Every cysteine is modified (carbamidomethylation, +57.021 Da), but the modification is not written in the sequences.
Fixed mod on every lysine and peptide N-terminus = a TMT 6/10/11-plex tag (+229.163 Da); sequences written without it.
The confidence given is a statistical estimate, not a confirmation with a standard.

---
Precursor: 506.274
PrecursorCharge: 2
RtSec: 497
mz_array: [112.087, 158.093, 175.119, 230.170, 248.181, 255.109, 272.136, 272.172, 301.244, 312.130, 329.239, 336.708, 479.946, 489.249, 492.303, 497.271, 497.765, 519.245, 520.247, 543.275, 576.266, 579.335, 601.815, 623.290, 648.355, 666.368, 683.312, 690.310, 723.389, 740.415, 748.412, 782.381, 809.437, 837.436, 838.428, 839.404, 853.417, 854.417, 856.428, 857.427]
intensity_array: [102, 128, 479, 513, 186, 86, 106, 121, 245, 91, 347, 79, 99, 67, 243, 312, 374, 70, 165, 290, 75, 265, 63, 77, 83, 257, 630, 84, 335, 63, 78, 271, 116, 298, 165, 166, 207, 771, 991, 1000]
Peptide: VYSSGNR, firm
Modified residues: only the fixed ones | Matched intensity: 49% | Cleavages seen: 6 of 6 | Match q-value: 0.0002 | Protein: GH16 domain-containing protein (CTHT_0023010, G0S4P0) | Position in protein: 97-103 | Taxon: Chaetomium thermophilum | Measured neutral mass: 1010.533 Da
Assigned peaks: 175.12 -> y1 +R, 520.25 -> y5, 683.31 -> y6 +Y, 329.24 -> b1 +V, 492.30 -> b2 +Y, 579.34 -> b3 +S, 666.37 -> b4 +S, 723.39 -> b5 +G, 837.44 -> b6 +N, 158.09 -> y1-NH3, 272.14 -> y2-NH3, 648.36 -> b4-H2O, 301.24 -> a1, 809.44 -> a6, 497.27 -> p-H2O(2+), 497.77 -> p-NH3(2+), 112.09 -> imm(R-NH3), 230.17 -> whole tag

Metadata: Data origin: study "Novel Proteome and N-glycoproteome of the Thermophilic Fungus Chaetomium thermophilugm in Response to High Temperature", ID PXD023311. Sample organism: Thermochaetoides thermophila. Recorded for this sample: strain: CGMCC 3.17990; material: mycelium; medium: CCM medium; time: 3 days growth; temperature: 30, 50 and 55 °C mixed in one TMT set; fraction: 15. Proteins were digested with trypsin. MS/MS on Q Exactive Plus, fragmentation by HCD.